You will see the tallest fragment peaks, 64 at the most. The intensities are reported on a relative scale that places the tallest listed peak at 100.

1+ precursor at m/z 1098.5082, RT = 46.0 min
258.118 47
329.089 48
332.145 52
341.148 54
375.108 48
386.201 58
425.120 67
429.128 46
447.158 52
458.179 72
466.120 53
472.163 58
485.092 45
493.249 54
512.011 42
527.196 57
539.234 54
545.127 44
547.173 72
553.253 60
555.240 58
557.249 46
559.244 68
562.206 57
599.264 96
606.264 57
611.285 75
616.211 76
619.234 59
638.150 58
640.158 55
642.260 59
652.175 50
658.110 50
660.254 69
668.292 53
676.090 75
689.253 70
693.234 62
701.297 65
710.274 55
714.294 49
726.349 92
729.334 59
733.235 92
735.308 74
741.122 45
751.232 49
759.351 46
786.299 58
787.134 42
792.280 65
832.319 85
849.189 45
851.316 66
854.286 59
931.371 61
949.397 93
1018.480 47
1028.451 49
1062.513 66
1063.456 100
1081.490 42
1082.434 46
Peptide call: LEPHEEMTL
Posterior probability: 90%
Modifications: none
Chemical formula: C47H75N11O17S
Error: -4.9 ppm
Share of listed intensity explained: 10%
Bond coverage: 3 of 8
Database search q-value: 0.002
Precursor neutral mass: 1097.501 Da
Stretches of unproven order: L1-P3, H4-E5, M7-L9
Annotation: y4 493.249 | b5 606.264 | b6 735.308 | y6 759.351 | b8-H2O 949.397 | prec-NH3 1081.490

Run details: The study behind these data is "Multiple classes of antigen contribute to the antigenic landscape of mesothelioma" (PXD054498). Source species: Homo sapiens. The sample: material: pleural effusion cells; clinical group: epithelioid malignant pleural mesothelioma; extract: HLA class I peptides (W6/32 immunoprecipitation). Sample preparation did not include digestion with a protease. Note that the instrument was Bruker Daltonics timsTOF series.